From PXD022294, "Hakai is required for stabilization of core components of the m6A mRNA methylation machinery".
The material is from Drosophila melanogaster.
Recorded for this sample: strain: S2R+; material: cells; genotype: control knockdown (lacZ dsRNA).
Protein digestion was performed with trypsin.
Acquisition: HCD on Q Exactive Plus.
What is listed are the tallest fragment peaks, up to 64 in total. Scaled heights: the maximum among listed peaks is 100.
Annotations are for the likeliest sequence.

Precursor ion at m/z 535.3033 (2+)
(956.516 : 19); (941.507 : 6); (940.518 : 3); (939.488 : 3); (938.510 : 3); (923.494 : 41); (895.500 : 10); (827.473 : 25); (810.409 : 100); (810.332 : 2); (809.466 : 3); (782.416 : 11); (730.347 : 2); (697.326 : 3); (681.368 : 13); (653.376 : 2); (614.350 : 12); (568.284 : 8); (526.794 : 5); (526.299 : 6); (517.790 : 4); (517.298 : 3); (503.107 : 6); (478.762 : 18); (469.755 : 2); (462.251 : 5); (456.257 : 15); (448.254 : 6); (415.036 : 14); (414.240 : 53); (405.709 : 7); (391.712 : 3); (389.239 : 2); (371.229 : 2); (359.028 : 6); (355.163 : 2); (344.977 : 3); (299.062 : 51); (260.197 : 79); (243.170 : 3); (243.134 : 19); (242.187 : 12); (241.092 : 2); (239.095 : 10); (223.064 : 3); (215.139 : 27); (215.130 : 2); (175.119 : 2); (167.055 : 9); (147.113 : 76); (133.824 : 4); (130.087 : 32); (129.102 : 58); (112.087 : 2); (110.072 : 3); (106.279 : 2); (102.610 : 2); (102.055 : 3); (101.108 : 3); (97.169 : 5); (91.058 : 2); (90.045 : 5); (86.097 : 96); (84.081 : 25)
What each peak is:
ion	m/z
y1	147.113
y2	260.197
y3	389.239
y5	517.298
y6	614.350
y8	827.473
y8 2+	414.240
y9	956.516
y9 2+	478.762
b2	243.134
b4	456.257
b7	681.368
b8	810.409
b8 2+	405.709
b9	923.494
b9 2+	462.251
y1-H2O	129.102
y1-NH3	130.087
y2-H2O	242.187
y2-NH3	243.170
y3-H2O	371.229
y8-H2O	809.466
y9-H2O	938.510
y9-NH3	939.488
y9-H2O 2+	469.755
a2	215.139
a7	653.376
a8	782.416
a9	895.500
parent-H2O 2+	526.299
parent-NH3 2+	526.794
internal PGAE	355.163
K-NH3 immonium	84.081
L/I immonium	86.097
K immonium	101.108
E immonium	102.055
R-NH3 immonium	112.087
Shortlist:
1) IEGRPGAELK (confidence 99%)
Chemical formula: C46H80N14O15
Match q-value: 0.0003
Neutral mass: 1068.592 Da
Residues the ladder does not order: G3-R4, G6-A7